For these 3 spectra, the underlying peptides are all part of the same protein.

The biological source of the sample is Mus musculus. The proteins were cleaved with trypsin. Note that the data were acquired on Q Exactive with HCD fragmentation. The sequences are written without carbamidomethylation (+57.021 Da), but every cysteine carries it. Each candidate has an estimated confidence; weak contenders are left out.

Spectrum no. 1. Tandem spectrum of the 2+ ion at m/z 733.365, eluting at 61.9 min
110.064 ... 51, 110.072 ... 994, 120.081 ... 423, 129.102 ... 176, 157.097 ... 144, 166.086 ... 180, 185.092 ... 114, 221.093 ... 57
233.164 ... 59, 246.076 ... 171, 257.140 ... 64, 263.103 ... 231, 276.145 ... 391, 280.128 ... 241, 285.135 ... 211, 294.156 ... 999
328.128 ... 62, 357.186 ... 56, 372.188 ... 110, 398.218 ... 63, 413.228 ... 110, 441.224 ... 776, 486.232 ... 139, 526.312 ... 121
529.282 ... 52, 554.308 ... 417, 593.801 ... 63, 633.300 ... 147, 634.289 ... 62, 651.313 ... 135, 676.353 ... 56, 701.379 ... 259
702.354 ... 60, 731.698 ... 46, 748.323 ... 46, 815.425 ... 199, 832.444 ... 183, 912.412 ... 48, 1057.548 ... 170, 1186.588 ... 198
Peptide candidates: {"GVHFIFNK(+114.04)ENF": "confident"}
Peak assignments:
110.064 ... 51 unassigned, 110.072 ... 994 imm(H), 120.081 ... 423 imm(F), 129.102 ... 176 a2, 157.097 ... 144 b2, 166.086 ... 180 y1, 185.092 ... 114 unassigned, 221.093 ... 57 unassigned
233.164 ... 59 unassigned, 246.076 ... 171 unassigned, 257.140 ... 64 internal HF-CO, 263.103 ... 231 y2-NH3, 276.145 ... 391 b3-H2O, 280.128 ... 241 y2, 285.135 ... 211 internal HF, 294.156 ... 999 b3
328.128 ... 62 unassigned, 357.186 ... 56 internal NK(+114.04), 372.188 ... 110 internal K(+114.04)E, 398.218 ... 63 internal HFI, 413.228 ... 110 a4, 441.224 ... 776 b4, 486.232 ... 139 internal NK(+114.04)E, 526.312 ... 121 a5
529.282 ... 52 b8^2+, 554.308 ... 417 b5, 593.801 ... 63 b9^2+, 633.300 ... 147 y4-H2O, 634.289 ... 62 y4-NH3, 651.313 ... 135 y4, 676.353 ... 56 unassigned, 701.379 ... 259 b6
702.354 ... 60 unassigned, 731.698 ... 46 unassigned, 748.323 ... 46 y5-NH3, 815.425 ... 199 b7, 832.444 ... 183 unassigned, 912.412 ... 48 y6, 1057.548 ... 170 b8, 1186.588 ... 198 b9

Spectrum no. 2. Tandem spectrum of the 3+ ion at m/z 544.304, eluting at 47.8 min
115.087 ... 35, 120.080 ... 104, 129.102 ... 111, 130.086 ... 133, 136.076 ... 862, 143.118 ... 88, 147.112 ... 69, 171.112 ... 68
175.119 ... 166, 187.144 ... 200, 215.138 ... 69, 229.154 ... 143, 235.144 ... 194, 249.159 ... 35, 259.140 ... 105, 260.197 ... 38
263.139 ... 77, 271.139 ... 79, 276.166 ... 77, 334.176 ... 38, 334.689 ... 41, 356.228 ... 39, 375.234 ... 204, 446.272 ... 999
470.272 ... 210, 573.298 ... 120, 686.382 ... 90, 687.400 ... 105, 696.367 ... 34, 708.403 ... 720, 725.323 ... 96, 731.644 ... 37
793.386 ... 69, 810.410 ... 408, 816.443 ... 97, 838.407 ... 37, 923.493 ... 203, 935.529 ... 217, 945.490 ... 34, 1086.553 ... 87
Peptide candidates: {"IK(+114.04)NPEGGLYVAVTR": "confident"}
Peak assignments:
115.087 ... 35 unassigned, 120.080 ... 104 unassigned, 129.102 ... 111 unassigned, 130.086 ... 133 unassigned, 136.076 ... 862 imm(Y), 143.118 ... 88 internal GL-CO, 147.112 ... 69 unassigned, 171.112 ... 68 internal GL
175.119 ... 166 y1, 187.144 ... 200 unassigned, 215.138 ... 69 unassigned, 229.154 ... 143 unassigned, 235.144 ... 194 internal YV-CO, 249.159 ... 35 unassigned, 259.140 ... 105 y2-NH3, 260.197 ... 38 unassigned
263.139 ... 77 internal YV, 271.139 ... 79 unassigned, 276.166 ... 77 y2, 334.176 ... 38 internal GLY, 334.689 ... 41 unassigned, 356.228 ... 39 b2, 375.234 ... 204 y3, 446.272 ... 999 y4
470.272 ... 210 b3, 573.298 ... 120 unassigned, 686.382 ... 90 unassigned, 687.400 ... 105 unassigned, 696.367 ... 34 b5, 708.403 ... 720 y6, 725.323 ... 96 unassigned, 731.644 ... 37 unassigned
793.386 ... 69 b7-NH3, 810.410 ... 408 b7, 816.443 ... 97 unassigned, 838.407 ... 37 unassigned, 923.493 ... 203 b8, 935.529 ... 217 y9, 945.490 ... 34 unassigned, 1086.553 ... 87 b9

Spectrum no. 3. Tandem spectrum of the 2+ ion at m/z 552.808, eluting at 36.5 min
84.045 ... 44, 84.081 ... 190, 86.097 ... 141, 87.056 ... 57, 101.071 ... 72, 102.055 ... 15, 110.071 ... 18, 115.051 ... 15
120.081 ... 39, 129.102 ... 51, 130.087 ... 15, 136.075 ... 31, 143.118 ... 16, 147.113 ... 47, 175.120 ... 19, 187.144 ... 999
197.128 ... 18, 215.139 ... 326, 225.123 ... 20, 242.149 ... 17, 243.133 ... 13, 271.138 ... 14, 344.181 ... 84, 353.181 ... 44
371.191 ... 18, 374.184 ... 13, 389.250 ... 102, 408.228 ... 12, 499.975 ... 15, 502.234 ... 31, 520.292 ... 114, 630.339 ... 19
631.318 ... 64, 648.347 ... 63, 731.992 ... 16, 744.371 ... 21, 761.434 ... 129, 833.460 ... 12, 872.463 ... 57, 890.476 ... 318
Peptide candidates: {"TIELQMK(+114.04)K": "confident"}
Peak assignments:
84.045 ... 44 imm(E-H2O), 84.081 ... 190 imm(K-NH3), 86.097 ... 141 imm(L/I), 87.056 ... 57 unassigned, 101.071 ... 72 imm(Q), 102.055 ... 15 imm(E), 110.071 ... 18 unassigned, 115.051 ... 15 unassigned
120.081 ... 39 unassigned, 129.102 ... 51 y1-H2O, 130.087 ... 15 y1-NH3, 136.075 ... 31 unassigned, 143.118 ... 16 unassigned, 147.113 ... 47 y1, 175.120 ... 19 unassigned, 187.144 ... 999 a2
197.128 ... 18 b2-H2O, 215.139 ... 326 b2, 225.123 ... 20 internal IE-H2O, 242.149 ... 17 internal LQ, 243.133 ... 13 internal IE, 271.138 ... 14 unassigned, 344.181 ... 84 b3, 353.181 ... 44 internal ELQ-H2O
371.191 ... 18 internal ELQ, 374.184 ... 13 internal MK(+114.04), 389.250 ... 102 y2, 408.228 ... 12 unassigned, 499.975 ... 15 unassigned, 502.234 ... 31 internal ELQM, 520.292 ... 114 y3, 630.339 ... 19 y4-H2O
631.318 ... 64 y4-NH3, 648.347 ... 63 y4, 731.992 ... 16 unassigned, 744.371 ... 21 unassigned, 761.434 ... 129 y5, 833.460 ... 12 unassigned, 872.463 ... 57 y6-H2O, 890.476 ... 318 y6

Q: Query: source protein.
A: NADPH oxidase 2 (Cybb, Q61093).

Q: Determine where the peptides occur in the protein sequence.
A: IKNPEGGLYVAVTR (160-173), TIELQMKK (307-314), GVHFIFNKENF (560-570).

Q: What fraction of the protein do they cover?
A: Of the 570 residues in the protein, the peptides cover 33, or 6%.